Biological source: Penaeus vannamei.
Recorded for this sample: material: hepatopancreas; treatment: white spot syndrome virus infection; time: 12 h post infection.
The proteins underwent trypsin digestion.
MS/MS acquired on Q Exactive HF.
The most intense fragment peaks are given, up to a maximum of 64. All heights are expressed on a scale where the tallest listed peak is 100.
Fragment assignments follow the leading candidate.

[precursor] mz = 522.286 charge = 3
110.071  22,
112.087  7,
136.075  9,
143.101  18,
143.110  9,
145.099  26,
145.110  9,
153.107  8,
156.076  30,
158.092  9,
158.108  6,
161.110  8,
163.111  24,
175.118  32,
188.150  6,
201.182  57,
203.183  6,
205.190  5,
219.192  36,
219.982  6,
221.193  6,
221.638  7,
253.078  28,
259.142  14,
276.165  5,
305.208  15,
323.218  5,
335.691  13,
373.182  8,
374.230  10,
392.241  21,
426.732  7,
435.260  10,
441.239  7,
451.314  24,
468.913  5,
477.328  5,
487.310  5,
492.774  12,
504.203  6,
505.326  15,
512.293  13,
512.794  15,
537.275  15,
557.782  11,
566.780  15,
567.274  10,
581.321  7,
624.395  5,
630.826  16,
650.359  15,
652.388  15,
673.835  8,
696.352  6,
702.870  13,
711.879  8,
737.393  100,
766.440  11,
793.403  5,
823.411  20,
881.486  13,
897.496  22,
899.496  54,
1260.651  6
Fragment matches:
m/z 112.09: imm. R-17
m/z 426.73: b4(2+)
m/z 435.26: y4(2+)
m/z 451.31: y1
m/z 492.77: y5(2+)
m/z 557.78: b6(2+)
m/z 581.32: b2
m/z 696.35: b3
Likeliest peptide: [iTRAQ8plex]-FEDRFDK[iTRAQ8plex] - fairly confident, 90%
Backbone bonds with an ion: 4 of 6; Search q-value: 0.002; Taxon: Penaeus vannamei